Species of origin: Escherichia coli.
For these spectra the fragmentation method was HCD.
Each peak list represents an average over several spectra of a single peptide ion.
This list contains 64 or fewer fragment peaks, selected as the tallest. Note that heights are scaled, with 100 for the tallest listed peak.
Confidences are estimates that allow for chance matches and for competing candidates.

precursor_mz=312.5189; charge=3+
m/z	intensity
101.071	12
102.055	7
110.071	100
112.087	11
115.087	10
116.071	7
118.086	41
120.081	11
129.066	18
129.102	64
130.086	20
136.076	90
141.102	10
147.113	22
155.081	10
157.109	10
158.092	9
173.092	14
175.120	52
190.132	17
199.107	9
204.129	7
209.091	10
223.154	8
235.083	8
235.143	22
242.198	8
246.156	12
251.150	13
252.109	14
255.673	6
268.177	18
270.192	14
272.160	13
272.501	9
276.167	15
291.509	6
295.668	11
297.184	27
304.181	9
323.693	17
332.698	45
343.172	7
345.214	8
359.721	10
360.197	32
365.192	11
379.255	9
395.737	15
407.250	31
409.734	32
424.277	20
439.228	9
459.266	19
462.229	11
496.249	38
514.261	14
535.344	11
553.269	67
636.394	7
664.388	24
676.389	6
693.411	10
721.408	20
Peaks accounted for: [(118.09, "y_1 +V"), (272.16, "y_3 +PG"), (270.19, "b_2 +RL"), (407.25, "b_3 +H"), (204.13, "b_3++"), (535.34, "b_4 +K"), (268.18, "b_4++"), (664.39, "b_5 +E"), (332.70, "b_5++"), (409.73, "b_7++ +PG"), (323.69, "b_5-H2O++"), (242.20, "a_2"), (379.26, "a_3"), (636.39, "a_5"), (102.06, "immonium E"), (110.07, "immonium H"), (112.09, "immonium R-NH3")]
Best candidate: RLHKEPGV
Assignment confidence: very high
Chemical formula: C41H70N14O11
Bond coverage: 5 of 7